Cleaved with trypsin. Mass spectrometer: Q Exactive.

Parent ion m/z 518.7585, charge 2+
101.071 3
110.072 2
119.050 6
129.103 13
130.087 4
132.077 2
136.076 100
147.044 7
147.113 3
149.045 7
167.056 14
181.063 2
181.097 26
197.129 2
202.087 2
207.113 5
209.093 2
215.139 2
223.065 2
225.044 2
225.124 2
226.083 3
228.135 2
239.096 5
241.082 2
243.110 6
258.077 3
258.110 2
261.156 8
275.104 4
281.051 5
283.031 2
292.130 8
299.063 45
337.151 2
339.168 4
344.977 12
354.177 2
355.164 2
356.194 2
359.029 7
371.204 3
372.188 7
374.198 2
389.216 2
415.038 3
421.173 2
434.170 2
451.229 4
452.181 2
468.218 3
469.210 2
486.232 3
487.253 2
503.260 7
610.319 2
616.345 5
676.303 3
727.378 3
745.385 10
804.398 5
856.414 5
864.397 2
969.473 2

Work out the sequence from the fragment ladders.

The precursor at m/z 518.7585 with charge 2+ has a neutral mass of 1035.502 Da.

y ladder (C-terminus first), start = water + proton (19.018):
y1 147.113: +128.095 = K
y2 261.156: +114.043 = N
y3 389.216: +128.060 = Q
y4 503.260: +114.044 = N
y5 616.345: +113.085 = L/I
y6 745.385: +129.040 = E
Step from the final y ion to the whole peptide (MH+): 291.12 = maybe Q + Y; order not shown

Series: b; read from: N-terminus; start: a proton (1.007):
b2 292.130: +291.123 = maybe Q + Y; order not shown
b3 421.173: +129.043 = E

The steps fix <291.123>ELNQNK, where a mass stands for residues that they leave open. Leu and Ile weigh the same, so both are written L.

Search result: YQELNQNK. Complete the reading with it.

291.123 Da is YQ, whose residues add up to 291.122.
Its calculated mass is 1035.499 Da, and the precursor gives 1035.502.

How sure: very strong
Peak labels: imm Y at 136.076, y1-H2O at 129.103, y6 at 745.385, b2 at 292.130, y2 at 261.156, y3-NH3 at 372.188, y4 at 503.260, internal-NQ at 243.110, y5 at 616.345, y7-NH3 at 856.414, y1-NH3 at 130.087, b2-NH3 at 275.104, y4-NH3 at 486.232, y3-H2O at 371.204, y1 at 147.113, y6-H2O at 727.378, imm Q at 101.071, y3 at 389.216, internal-LN at 228.135, b3 at 421.173, internal-LNQ at 356.194, internal-QE at 258.110